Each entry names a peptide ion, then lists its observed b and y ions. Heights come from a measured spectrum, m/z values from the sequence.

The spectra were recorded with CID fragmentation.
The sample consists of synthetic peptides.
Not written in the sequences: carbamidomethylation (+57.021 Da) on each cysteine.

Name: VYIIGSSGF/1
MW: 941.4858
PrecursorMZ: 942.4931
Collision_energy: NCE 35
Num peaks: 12
310.140 2 y3
376.223 31 b3
397.172 3 y4
454.193 27 y5
489.307 27 b4
546.329 28 b5
567.277 100 y6
633.361 21 b6
680.361 48 y7
720.393 42 b7
777.414 73 b8
843.425 2 y8

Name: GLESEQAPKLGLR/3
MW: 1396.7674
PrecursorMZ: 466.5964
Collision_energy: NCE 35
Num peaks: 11
171.113 18 b2
300.155 4 b3
342.232 5 y6²⁺
345.224 1 y3
377.750 10 y7²⁺
387.187 2 b4
441.780 8 y8²⁺
506.301 9 y9²⁺
516.230 1 b5
549.817 80 y10²⁺
614.338 100 y11²⁺

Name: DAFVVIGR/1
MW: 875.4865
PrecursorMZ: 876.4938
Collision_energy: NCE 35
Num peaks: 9
334.140 11 b3
345.224 1 y3
433.208 18 b4
444.293 2 y4
532.277 12 b5
543.361 1 y5
645.361 1 b6
690.430 2 y6
761.467 100 y7

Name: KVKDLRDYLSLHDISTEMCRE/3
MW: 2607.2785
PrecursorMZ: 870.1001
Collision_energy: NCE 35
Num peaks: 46
304.162 2 y2
356.266 2 b3
428.256 5 b7²⁺
464.192 4 y3
471.293 4 b4
509.788 2 b8²⁺
513.223 3 y8²⁺
566.330 9 b9²⁺
584.377 2 b5
595.233 18 y4
609.846 3 b10²⁺
639.266 40 y10²⁺
666.388 23 b11²⁺
695.808 7 y11²⁺
724.275 15 y5
734.917 69 b12²⁺
739.324 19 y12²⁺
740.478 12 b6
792.431 100 b13²⁺
795.866 7 y13²⁺
825.323 28 y6
848.973 92 b14²⁺
855.505 24 b7
877.398 5 y14²⁺
892.489 18 b15²⁺
912.355 80 y7
934.911 6 y15²⁺
943.013 4 b16²⁺
1007.534 25 b17²⁺
1012.962 4 y16²⁺
1018.568 4 b8
1025.439 60 y8
1069.504 61 y17²⁺
1073.054 6 b18²⁺
1127.017 15 y18²⁺
1131.652 13 b9
1140.466 66 y9
1153.069 6 b19²⁺
1191.065 17 y19²⁺
1218.684 4 b10
1231.120 5 b20²⁺
1240.599 12 y20²⁺
1277.525 17 y10
1331.768 22 b11
1390.609 2 y11
1477.641 8 y12

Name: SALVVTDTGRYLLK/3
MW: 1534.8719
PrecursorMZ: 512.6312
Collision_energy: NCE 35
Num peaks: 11
159.076 5 b2
272.160 12 b3
371.229 11 b4
425.761 2 y7²⁺
470.297 4 b5
483.274 4 y8²⁺
533.798 7 y9²⁺
583.332 34 y10²⁺
632.867 64 y11²⁺
689.409 100 y12²⁺
724.927 2 y13²⁺

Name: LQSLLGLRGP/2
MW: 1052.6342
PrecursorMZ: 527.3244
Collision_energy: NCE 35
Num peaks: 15
173.092 8 y2
242.150 37 b2
329.182 42 b3
406.753 2 y8²⁺
441.282 7 b8²⁺
442.266 26 b4
469.793 14 b9²⁺
470.782 13 y9²⁺
499.299 91 y5
555.350 17 b5
612.372 54 b6
725.467 31 y7
812.499 100 y8
881.557 30 b8
938.578 7 b9

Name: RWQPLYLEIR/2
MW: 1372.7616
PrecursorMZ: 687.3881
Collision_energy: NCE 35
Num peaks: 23
288.203 67 y2
341.195 1 b5²⁺
343.188 3 b2
403.742 1 y6²⁺
417.246 3 y3
422.727 5 b6²⁺
471.246 8 b3
516.298 2 y8²⁺
530.330 8 y4
543.790 8 b8²⁺
568.299 2 b4
600.332 3 b9²⁺
609.338 6 y9²⁺
681.383 5 b5
693.393 2 y5
806.477 2 y6
844.446 13 b6
903.530 15 y7
957.531 12 b7
1031.588 6 y8
1086.573 100 b8
1199.657 14 b9
1217.668 15 y9

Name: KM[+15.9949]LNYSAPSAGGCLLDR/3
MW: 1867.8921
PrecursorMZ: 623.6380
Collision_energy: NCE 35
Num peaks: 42
252.136 1 b4²⁺
276.138 1 b2
290.146 13 y2
333.668 2 b5²⁺
338.676 5 y5²⁺
367.187 2 y6²⁺
377.184 2 b6²⁺
389.222 3 b3
395.697 7 y7²⁺
403.230 18 y3
412.702 6 b7²⁺
431.216 6 y8²⁺
461.229 3 b8²⁺
474.732 3 y9²⁺
503.265 4 b4
504.745 5 b9²⁺
516.314 10 y4
523.258 98 y10²⁺
540.263 21 b10²⁺
558.777 9 y11²⁺
568.774 14 b11²⁺
597.285 14 b12²⁺
602.293 29 y12²⁺
666.328 6 b5
676.345 12 y5
677.300 10 b13²⁺
683.825 3 y13²⁺
733.366 28 y6
740.846 6 y14²⁺
753.360 8 b6
790.388 100 y7
797.388 6 y15²⁺
824.397 77 b7
847.897 8 b16²⁺
861.425 13 y8
870.906 26 y16²⁺
948.457 5 y9
1008.482 2 b9
1045.510 10 y10
1079.519 2 b10
1136.541 2 b11
1193.562 1 b12

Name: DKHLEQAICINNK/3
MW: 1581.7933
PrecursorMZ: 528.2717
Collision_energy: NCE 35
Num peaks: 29
244.129 3 b2
261.156 2 y2
312.161 3 b5²⁺
324.660 9 y5²⁺
375.199 11 y3
376.190 6 b6²⁺
381.188 11 b3
411.709 25 b7²⁺
416.721 2 y7²⁺
468.251 54 b8²⁺
480.750 3 y8²⁺
488.283 25 y4
494.272 7 b4
545.271 1 y9²⁺
548.266 7 b9²⁺
601.814 2 y10²⁺
604.808 10 b10²⁺
623.315 8 b5
648.313 100 y5
661.830 6 b11²⁺
670.343 11 y11²⁺
718.851 3 b12²⁺
734.390 1 y12²⁺
751.373 5 b6
761.397 21 y6
822.410 16 b7
832.435 10 y7
935.495 6 b8
960.493 1 y8

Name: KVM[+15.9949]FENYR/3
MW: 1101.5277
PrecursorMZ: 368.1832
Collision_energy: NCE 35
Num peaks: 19
169.595 3 y2²⁺
175.119 11 y1
188.107 5 b3²⁺
226.616 9 y3²⁺
228.171 16 b2
261.641 6 b4²⁺
291.138 8 y4²⁺
326.162 94 b5²⁺
338.182 26 y2
375.206 44 b3
383.184 6 b6²⁺
438.189 19 y6²⁺
452.225 100 y3
464.715 7 b7²⁺
487.724 16 y7²⁺
522.274 29 b4
581.268 6 y4
651.317 4 b5
728.336 1 y5